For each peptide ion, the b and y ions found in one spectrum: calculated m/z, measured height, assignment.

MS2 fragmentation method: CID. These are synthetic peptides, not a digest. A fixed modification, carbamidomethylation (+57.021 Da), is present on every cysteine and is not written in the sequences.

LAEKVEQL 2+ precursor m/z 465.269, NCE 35
<peaks>
132.102/1 <y(1)+>,
185.128/45 <b(2)+>,
260.160/13 <y(2)+>,
314.171/9 <b(3)+>,
373.208/3 <y(6)++>,
389.203/8 <y(3)+>,
399.721/79 <b(7)++>,
408.727/8 <y(7)++>,
442.266/27 <b(4)+>,
488.271/5 <y(4)+>,
541.334/15 <b(5)+>,
616.366/17 <y(5)+>,
670.377/37 <b(6)+>,
745.409/100 <y(6)+>,
798.436/57 <b(7)+>,
816.446/19 <y(7)+>
</peaks>

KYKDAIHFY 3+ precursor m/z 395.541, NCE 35
<peaks>
182.081/33 <y(1)+>,
292.166/5 <b(2)+>,
303.666/5 <b(5)++>,
329.150/48 <y(2)+>,
420.261/100 <b(3)+>,
447.229/3 <y(7)++>,
466.208/9 <y(3)+>,
528.761/69 <y(8)++>,
579.293/10 <y(4)+>,
650.330/12 <y(5)+>,
765.357/7 <y(6)+>,
893.452/3 <y(7)+>
</peaks>

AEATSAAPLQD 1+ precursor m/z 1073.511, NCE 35
<peaks>
375.187/2 <y(3)+>,
472.240/100 <y(4)+>,
543.277/27 <y(5)+>,
602.278/13 <b(7)+>,
614.314/4 <y(6)+>,
699.331/2 <b(8)+>,
701.346/5 <y(7)+>,
802.394/7 <y(8)+>,
812.415/14 <b(9)+>,
873.431/7 <y(9)+>,
940.473/39 <b(10)+>,
1002.474/2 <y(10)+>
</peaks>

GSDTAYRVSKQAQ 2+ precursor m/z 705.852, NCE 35
<peaks>
218.114/6 <y(2)+>,
260.088/2 <b(3)+>,
346.172/9 <y(3)+>,
361.135/4 <b(4)+>,
408.738/2 <y(7)++>,
432.173/8 <b(5)+>,
474.267/16 <y(4)+>,
490.270/8 <y(8)++>,
525.788/9 <y(9)++>,
533.270/4 <b(10)++>,
561.299/16 <y(5)+>,
576.312/85 <y(10)++>,
595.236/3 <b(6)+>,
597.299/100 <b(11)++>,
632.818/90 <b(12)++>,
633.826/35 <y(11)++>,
660.367/23 <y(6)+>,
677.341/38 <y(12)++>,
751.337/26 <b(7)+>,
816.469/18 <y(7)+>,
850.405/41 <b(8)+>,
937.437/50 <b(9)+>,
979.532/20 <y(8)+>,
1050.569/10 <y(9)+>,
1065.532/83 <b(10)+>,
1151.617/2 <y(10)+>,
1193.591/15 <b(11)+>,
1264.628/13 <b(12)+>
</peaks>

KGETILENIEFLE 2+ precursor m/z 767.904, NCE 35
<peaks>
261.145/11 <y(2)+>,
408.213/8 <y(3)+>,
499.779/2 <b(9)++>,
529.298/11 <b(5)+>,
537.255/6 <y(4)+>,
564.301/6 <b(10)++>,
637.835/45 <b(11)++>,
642.382/12 <b(6)+>,
650.340/3 <y(5)+>,
694.377/100 <b(12)++>,
771.425/1 <b(7)+>,
885.468/5 <b(8)+>,
893.425/6 <y(7)+>,
998.552/18 <b(9)+>,
1006.509/8 <y(8)+>,
1127.594/27 <b(10)+>,
1274.663/40 <b(11)+>,
1387.747/4 <b(12)+>
</peaks>

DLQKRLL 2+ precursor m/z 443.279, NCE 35
<peaks>
132.102/1 <y(1)+>,
229.118/13 <b(2)+>,
245.186/4 <y(2)+>,
321.190/12 <b(5)++>,
329.224/17 <y(5)++>,
357.177/5 <b(3)+>,
377.732/33 <b(6)++>,
385.766/100 <y(6)++>,
401.287/23 <y(3)+>,
529.382/53 <y(4)+>,
641.373/8 <b(5)+>,
657.441/34 <y(5)+>,
754.457/2 <b(6)+>
</peaks>

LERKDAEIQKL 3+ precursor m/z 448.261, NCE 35
<peaks>
132.102/5 <y(1)+>,
243.134/11 <b(2)+>,
251.173/2 <y(4)++>,
260.197/13 <y(2)+>,
264.169/4 <b(4)++>,
315.695/1 <y(5)++>,
321.682/37 <b(5)++>,
351.213/2 <y(6)++>,
357.201/15 <b(6)++>,
388.255/8 <y(3)+>,
399.235/31 <b(3)+>,
408.727/1 <y(7)++>,
421.722/30 <b(7)++>,
472.774/1 <y(8)++>,
478.264/36 <b(8)++>,
501.340/22 <y(4)+>,
527.330/9 <b(4)+>,
542.293/52 <b(9)++>,
550.825/25 <y(9)++>,
606.341/69 <b(10)++>,
615.346/100 <y(10)++>,
630.382/8 <y(5)+>,
642.357/9 <b(5)+>,
701.419/12 <y(6)+>,
713.394/6 <b(6)+>,
816.446/2 <y(7)+>,
842.437/7 <b(7)+>,
955.521/7 <b(8)+>,
1083.579/4 <b(9)+>
</peaks>

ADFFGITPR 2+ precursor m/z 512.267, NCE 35
<peaks>
175.119/2 <y(1)+>,
187.071/2 <b(2)+>,
272.172/23 <y(2)+>,
334.140/18 <b(3)+>,
373.219/93 <y(3)+>,
419.235/48 <y(7)++>,
476.748/2 <y(8)++>,
481.208/29 <b(4)+>,
486.303/25 <y(4)+>,
538.230/11 <b(5)+>,
543.325/100 <y(5)+>,
651.314/68 <b(6)+>,
690.393/38 <y(6)+>,
752.361/19 <b(7)+>,
837.462/11 <y(7)+>
</peaks>

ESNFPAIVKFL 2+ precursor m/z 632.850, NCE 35
<peaks>
217.082/1 <b(2)+>,
279.170/20 <y(2)+>,
331.125/8 <b(3)+>,
394.257/3 <y(7)++>,
407.265/66 <y(3)+>,
467.792/4 <y(8)++>,
478.193/21 <b(4)+>,
493.769/1 <b(9)++>,
506.334/52 <y(4)+>,
524.813/3 <y(9)++>,
567.303/21 <b(10)++>,
568.329/9 <y(10)++>,
575.246/12 <b(5)+>,
619.418/14 <y(5)+>,
646.283/2 <b(6)+>,
690.455/7 <y(6)+>,
759.367/14 <b(7)+>,
787.508/100 <y(7)+>,
858.436/26 <b(8)+>,
934.576/9 <y(8)+>,
986.531/16 <b(9)+>,
1048.619/5 <y(9)+>,
1133.599/3 <b(10)+>
</peaks>

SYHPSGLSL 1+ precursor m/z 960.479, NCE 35
<peaks>
388.162/18 <b(3)+>,
389.239/1 <y(4)+>,
476.271/2 <y(5)+>,
572.246/5 <b(5)+>,
573.324/100 <y(6)+>,
629.268/9 <b(6)+>,
710.383/29 <y(7)+>,
742.352/78 <b(7)+>,
829.384/31 <b(8)+>,
873.446/1 <y(8)+>
</peaks>

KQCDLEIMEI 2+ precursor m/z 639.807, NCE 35
<peaks>
261.145/12 <y(2)+>,
387.676/2 <b(6)++>,
392.185/9 <y(3)+>,
417.191/3 <b(3)+>,
444.218/4 <b(7)++>,
505.269/6 <y(4)+>,
509.738/14 <b(8)++>,
532.218/4 <b(4)+>,
574.260/100 <b(9)++>,
645.302/2 <b(5)+>,
747.396/2 <y(6)+>,
774.345/14 <b(6)+>,
862.423/2 <y(7)+>,
887.429/26 <b(7)+>,
1018.470/25 <b(8)+>,
1022.453/2 <y(8)+>,
1147.512/11 <b(9)+>,
1150.512/2 <y(9)+>
</peaks>

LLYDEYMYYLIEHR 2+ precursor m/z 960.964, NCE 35
<peaks>
312.178/26 <y(2)+>,
390.239/4 <b(3)+>,
441.220/39 <y(3)+>,
505.266/6 <b(4)+>,
554.305/41 <y(4)+>,
634.308/11 <b(5)+>,
644.313/3 <y(9)++>,
667.389/55 <y(5)+>,
708.834/17 <y(10)++>,
766.348/21 <y(11)++>,
797.372/14 <b(6)+>,
830.452/88 <y(6)+>,
847.880/100 <y(12)++>,
904.422/17 <y(13)++>,
928.412/21 <b(7)+>,
993.515/84 <y(7)+>,
1091.475/23 <b(8)+>,
1124.556/75 <y(8)+>,
1254.539/23 <b(9)+>,
1287.619/53 <y(9)+>,
1367.623/20 <b(10)+>,
1416.662/18 <y(10)+>,
1480.707/10 <b(11)+>,
1531.689/18 <y(11)+>,
1609.750/4 <b(12)+>,
1694.752/10 <y(12)+>,
1746.808/8 <b(13)+>
</peaks>

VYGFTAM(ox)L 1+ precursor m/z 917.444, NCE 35
<peaks>
279.137/12 <y(2)+>,
320.160/3 <b(3)+>,
350.174/8 <y(3)+>,
451.222/35 <y(4)+>,
467.229/3 <b(4)+>,
568.277/12 <b(5)+>,
598.291/16 <y(5)+>,
639.314/72 <b(6)+>,
655.312/57 <y(6)+>,
786.349/100 <b(7)+>,
818.375/13 <y(7)+>
</peaks>

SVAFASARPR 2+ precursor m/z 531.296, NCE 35
<peaks>
175.119/11 <y(1)+>,
187.108/30 <b(2)+>,
258.145/31 <b(3)+>,
272.172/37 <y(2)+>,
293.675/6 <y(5)++>,
329.193/13 <y(6)++>,
402.727/46 <y(7)++>,
405.213/7 <b(4)+>,
428.273/11 <y(3)+>,
438.246/100 <y(8)++>,
444.240/73 <b(9)++>,
476.250/4 <b(5)+>,
487.780/13 <y(9)++>,
499.310/27 <y(4)+>,
563.282/6 <b(6)+>,
586.342/40 <y(5)+>,
634.320/1 <b(7)+>,
657.379/46 <y(6)+>,
790.421/36 <b(8)+>,
804.448/24 <y(7)+>,
875.485/26 <y(8)+>,
887.473/10 <b(9)+>
</peaks>